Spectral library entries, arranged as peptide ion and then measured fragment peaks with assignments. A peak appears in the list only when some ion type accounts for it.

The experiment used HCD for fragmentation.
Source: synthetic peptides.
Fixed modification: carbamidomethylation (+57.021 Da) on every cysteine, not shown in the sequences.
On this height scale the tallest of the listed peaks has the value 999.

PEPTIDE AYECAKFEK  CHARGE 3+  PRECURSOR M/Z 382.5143
Peak: 129.102 / 298 y(1)-H2O, Peak: 130.086 / 113 y(1)-NH3, Peak: 136.076 / 796 imm. Y, Peak: 147.113 / 191 y(1), Peak: 207.113 / 675 a(2),
Peak: 235.107 / 88 b(2), Peak: 265.118 / 228 internal YE-CO, Peak: 293.113 / 141 internal YE, Peak: 391.697 / 162 y(6)^2, Peak: 423.224 / 134 y(3),
Peak: 447.213 / 999 y(7)-H2O^2, Peak: 456.218 / 519 y(7)^2, Peak: 528.747 / 160 y(8)-H2O^2, Peak: 537.750 / 896 y(8)^2, Peak: 551.320 / 72 y(4),
Peak: 622.356 / 188 y(5), Peak: 782.387 / 291 y(6), Peak: 911.430 / 71 y(7)
Probability correct: 99%

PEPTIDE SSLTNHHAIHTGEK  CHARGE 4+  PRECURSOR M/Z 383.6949
Peak: 102.055 / 235 imm. E, Peak: 110.071 / 720 imm. H, Peak: 129.102 / 362 y(1)-H2O, Peak: 130.086 / 199 y(1)-NH3, Peak: 147.076 / 788 a(2),
Peak: 147.112 / 284 y(1), Peak: 175.071 / 415 b(2), Peak: 286.145 / 220 y(5)^2, Peak: 333.177 / 193 y(3), Peak: 353.156 / 198 internal TNH,
Peak: 415.541 / 657 y(11)^3, Peak: 434.223 / 525 y(4), Peak: 446.734 / 405 y(8)^2, Peak: 453.237 / 506 y(12)^3, Peak: 506.261 / 167 y(9)-H2O^2,
Peak: 515.265 / 441 y(9)^2, Peak: 553.269 / 180 y(5)-H2O, Peak: 563.774 / 155 y(10)-NH3^2, Peak: 571.283 / 414 y(5), Peak: 614.300 / 461 y(11)-NH3^2,
Peak: 622.808 / 999 y(11)^2, Peak: 684.362 / 136 y(6), Peak: 755.404 / 275 y(7), Peak: 892.459 / 310 y(8)
Probability correct: 99%

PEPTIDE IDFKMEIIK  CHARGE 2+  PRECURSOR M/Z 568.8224
Peak: 120.080 / 29 imm. F, Peak: 129.102 / 56 y(1)-H2O, Peak: 130.086 / 21 y(1)-NH3, Peak: 147.113 / 127 y(1), Peak: 201.123 / 27 a(2),
Peak: 229.118 / 100 b(2), Peak: 260.197 / 36 y(2), Peak: 276.170 / 27 internal FK, Peak: 373.281 / 31 y(3), Peak: 376.186 / 22 b(3),
Peak: 454.767 / 999 y(7)^2, Peak: 502.321 / 19 y(4), Peak: 504.277 / 18 b(4), Peak: 512.281 / 246 y(8)^2, Peak: 559.818 / 123 p-H2O^2,
Peak: 633.363 / 115 y(5), Peak: 635.323 / 15 b(5), Peak: 761.456 / 79 y(6), Peak: 764.356 / 38 b(6), Peak: 877.450 / 69 b(7),
Peak: 908.528 / 133 y(7), Peak: 990.532 / 110 b(8), Peak: 1023.550 / 61 y(8)
Probability correct: 99%

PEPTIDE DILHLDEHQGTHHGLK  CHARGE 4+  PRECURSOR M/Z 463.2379
Peak: 110.071 / 610 imm. H, Peak: 129.102 / 249 y(1)-H2O, Peak: 147.112 / 213 y(1), Peak: 195.088 / 128 internal HG, Peak: 199.180 / 188 internal IL-CO,
Peak: 201.123 / 999 a(2), Peak: 227.175 / 126 internal IL, Peak: 227.641 / 178 y(4)^2, Peak: 229.118 / 321 b(2), Peak: 251.150 / 294 internal LH,
Peak: 381.861 / 165 y(10)^3, Peak: 406.211 / 190 y(14)^4, Peak: 406.459 / 137 y(14)^4 13C, Peak: 430.725 / 226 y(8)-NH3^2, Peak: 503.583 / 704 y(13)^3,
Peak: 530.912 / 150 b(14)^3, Peak: 541.278 / 649 y(14)^3, Peak: 630.297 / 164 b(11)^2, Peak: 686.342 / 340 y(12)^2, Peak: 707.373 / 152 b(6)
Probability correct: 99%

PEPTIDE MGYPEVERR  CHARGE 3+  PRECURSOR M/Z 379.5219
Peak: 136.076 / 77 imm. Y, Peak: 175.119 / 31 y(1), Peak: 189.069 / 25 b(2), Peak: 227.103 / 13 internal PE, Peak: 280.169 / 32 y(4)^2,
Peak: 331.220 / 39 y(2), Peak: 373.847 / 14 p-NH3^3, Peak: 384.703 / 63 y(6)-NH3^2, Peak: 393.217 / 400 y(6)^2, Peak: 455.213 / 14 internal PEVE,
Peak: 474.748 / 121 y(7)^2, Peak: 503.259 / 999 y(8)^2, Peak: 768.400 / 15 y(6)-NH3, Peak: 785.427 / 15 y(6)
Probability correct: 99%